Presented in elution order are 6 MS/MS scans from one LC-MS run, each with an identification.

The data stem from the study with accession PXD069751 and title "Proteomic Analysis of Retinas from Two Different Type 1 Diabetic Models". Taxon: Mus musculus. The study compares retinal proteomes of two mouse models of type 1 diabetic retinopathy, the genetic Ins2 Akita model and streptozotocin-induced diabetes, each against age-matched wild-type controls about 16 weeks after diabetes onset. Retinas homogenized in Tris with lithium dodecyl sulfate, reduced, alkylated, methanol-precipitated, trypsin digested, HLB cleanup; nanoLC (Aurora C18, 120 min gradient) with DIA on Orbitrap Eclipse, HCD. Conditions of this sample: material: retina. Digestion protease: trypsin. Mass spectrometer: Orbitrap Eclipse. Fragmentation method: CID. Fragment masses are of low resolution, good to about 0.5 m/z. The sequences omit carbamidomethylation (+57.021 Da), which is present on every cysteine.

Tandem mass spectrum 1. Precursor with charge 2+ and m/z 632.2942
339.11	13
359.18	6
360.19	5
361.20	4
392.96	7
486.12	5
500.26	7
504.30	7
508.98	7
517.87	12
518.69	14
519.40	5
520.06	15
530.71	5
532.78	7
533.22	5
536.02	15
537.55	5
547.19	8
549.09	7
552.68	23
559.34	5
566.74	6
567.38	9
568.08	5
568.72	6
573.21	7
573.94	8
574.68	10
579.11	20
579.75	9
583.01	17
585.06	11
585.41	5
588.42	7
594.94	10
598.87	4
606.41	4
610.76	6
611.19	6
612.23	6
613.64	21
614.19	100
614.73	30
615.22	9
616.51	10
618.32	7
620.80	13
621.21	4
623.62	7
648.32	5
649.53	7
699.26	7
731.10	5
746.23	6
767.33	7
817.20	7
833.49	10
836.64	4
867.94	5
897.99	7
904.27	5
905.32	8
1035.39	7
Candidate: EVSDSQAGQNTK
Reliability: 0.90
Fragment matches: 500.26: b5-H2O, 547.19: y5, 699.26: b7-H2O, 833.49: y8, 1035.39: y10

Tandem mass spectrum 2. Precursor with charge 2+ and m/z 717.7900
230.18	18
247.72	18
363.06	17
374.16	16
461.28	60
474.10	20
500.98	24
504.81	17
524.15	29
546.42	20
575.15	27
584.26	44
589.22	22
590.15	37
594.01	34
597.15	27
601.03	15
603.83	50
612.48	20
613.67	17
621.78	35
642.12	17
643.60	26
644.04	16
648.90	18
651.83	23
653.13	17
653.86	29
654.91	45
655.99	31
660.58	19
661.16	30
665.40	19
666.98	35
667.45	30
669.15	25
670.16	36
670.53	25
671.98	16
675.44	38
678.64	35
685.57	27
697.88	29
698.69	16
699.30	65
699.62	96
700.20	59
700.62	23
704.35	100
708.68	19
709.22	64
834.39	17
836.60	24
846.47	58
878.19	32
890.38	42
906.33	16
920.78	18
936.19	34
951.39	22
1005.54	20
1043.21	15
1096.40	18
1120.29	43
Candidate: AGGEDDGEDQSAGAR
Reliability: 0.99
Fragment matches: 374.16: y4, 461.28: y5, 584.26: b7-H2O, 589.22: y6, 653.86: y13 2+, 704.35: y7, 708.68: parent-H2O 2+, 890.38: y9, 1005.54: y10, 1120.29: y11

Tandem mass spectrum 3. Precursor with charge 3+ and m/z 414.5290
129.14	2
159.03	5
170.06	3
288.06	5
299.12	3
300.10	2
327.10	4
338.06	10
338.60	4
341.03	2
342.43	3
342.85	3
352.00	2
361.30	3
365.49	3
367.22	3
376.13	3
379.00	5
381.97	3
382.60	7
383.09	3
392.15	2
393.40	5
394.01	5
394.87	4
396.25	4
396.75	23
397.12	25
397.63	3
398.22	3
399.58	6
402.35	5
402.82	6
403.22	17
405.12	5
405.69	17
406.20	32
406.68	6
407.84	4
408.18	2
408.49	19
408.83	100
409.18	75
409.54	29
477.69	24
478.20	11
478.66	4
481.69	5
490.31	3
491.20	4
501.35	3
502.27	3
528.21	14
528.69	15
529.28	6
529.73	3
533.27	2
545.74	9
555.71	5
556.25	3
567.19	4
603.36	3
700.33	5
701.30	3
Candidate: WTAAHPSPSCK
Reliability: 0.98
Fragment matches: 288.06: b2, 338.06: y6 2+, 406.20: y7 2+, 408.83: parent-H2O 3+, 477.69: y9 2+, 491.20: y4, 528.69: y10 2+, 567.19: b5

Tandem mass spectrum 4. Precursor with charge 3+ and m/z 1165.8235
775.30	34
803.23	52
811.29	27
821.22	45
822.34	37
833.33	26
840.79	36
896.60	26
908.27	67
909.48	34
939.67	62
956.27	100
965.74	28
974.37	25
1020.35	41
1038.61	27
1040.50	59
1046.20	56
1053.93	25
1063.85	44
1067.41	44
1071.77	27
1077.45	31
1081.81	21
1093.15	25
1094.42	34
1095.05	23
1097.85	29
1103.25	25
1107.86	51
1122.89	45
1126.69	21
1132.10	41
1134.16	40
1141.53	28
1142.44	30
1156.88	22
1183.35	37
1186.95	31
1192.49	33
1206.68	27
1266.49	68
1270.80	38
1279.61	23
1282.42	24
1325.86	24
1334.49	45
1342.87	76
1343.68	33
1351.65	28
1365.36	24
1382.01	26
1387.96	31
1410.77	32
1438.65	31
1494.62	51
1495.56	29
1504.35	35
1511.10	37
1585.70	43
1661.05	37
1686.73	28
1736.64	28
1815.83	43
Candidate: FTGYQTIQQQSSSETEGEGGNTADASSEEEGDR
Reliability: 0.90
Fragment matches: 811.29: b7, 821.22: y7, 840.79: y17 2+, 908.27: y8, 956.27: y19 2+, 1020.35: y20 2+, 1063.85: y21 2+, 1067.41: b9, 1094.42: y10, 1107.86: y22 2+, 1142.44: y23-NH3 2+ or y23-H2O 2+, 1266.49: y12, 1282.42: b11, 1342.87: y26 2+, 1351.65: b12-H2O, 1382.01: b27 2+, 1494.62: y15, 1495.56: y15 isotope, 1511.10: b29 2+, 1585.70: b14, 1661.05: b32 2+, 1686.73: b15, 1815.83: b16

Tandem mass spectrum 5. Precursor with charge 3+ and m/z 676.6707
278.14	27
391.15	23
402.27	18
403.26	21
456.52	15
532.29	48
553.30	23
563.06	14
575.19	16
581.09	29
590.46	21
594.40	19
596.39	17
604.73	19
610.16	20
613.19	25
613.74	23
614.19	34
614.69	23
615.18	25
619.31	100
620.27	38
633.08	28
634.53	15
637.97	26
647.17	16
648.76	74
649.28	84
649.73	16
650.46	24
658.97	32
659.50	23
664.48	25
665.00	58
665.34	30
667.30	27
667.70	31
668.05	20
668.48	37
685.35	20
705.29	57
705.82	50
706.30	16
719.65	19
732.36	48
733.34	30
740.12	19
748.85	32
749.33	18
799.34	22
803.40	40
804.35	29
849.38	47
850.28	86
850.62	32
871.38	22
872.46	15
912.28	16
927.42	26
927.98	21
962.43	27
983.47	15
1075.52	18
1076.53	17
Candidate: EQLDQANLANQALSEDIR
Reliability: 0.99
Fragment matches: 402.27: y7 2+, 403.26: y3, 532.29: y4, 613.19: b11 2+, 614.19: b5, 619.31: y5, 620.27: y5 isotope, 649.28: b12 2+, 667.30: b6-H2O, 685.35: b6, 705.29: b13 2+, 732.36: y6, 748.85: b14 2+, 799.34: b7, 803.40: y7, 871.38: b16 2+, 927.42: b17 2+, 983.47: b9

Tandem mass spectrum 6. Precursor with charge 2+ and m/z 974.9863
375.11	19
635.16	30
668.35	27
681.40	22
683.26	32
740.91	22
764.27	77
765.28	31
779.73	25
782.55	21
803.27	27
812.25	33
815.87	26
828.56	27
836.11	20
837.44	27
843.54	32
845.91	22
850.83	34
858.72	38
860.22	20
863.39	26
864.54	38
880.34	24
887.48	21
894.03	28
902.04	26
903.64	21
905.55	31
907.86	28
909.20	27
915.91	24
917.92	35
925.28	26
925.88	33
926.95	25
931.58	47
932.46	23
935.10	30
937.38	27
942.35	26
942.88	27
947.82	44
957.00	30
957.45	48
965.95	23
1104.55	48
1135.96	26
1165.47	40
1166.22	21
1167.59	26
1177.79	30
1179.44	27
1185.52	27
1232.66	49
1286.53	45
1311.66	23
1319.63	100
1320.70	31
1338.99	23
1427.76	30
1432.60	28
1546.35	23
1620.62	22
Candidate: VQTSTLSQQLVEMEAER
Reliability: 0.99
Fragment matches: 375.11: y3, 635.16: y5, 764.27: y6, 765.28: y6 isotope, 828.56: b8-NH3, 863.39: y7, 925.88: y16 2+, 965.95: parent-H2O 2+, 1104.55: y9, 1167.59: b11-H2O, 1185.52: b11, 1232.66: y10, 1319.63: y11, 1320.70: y11 isotope, 1427.76: b13-H2O, 1432.60: y12, 1620.62: y14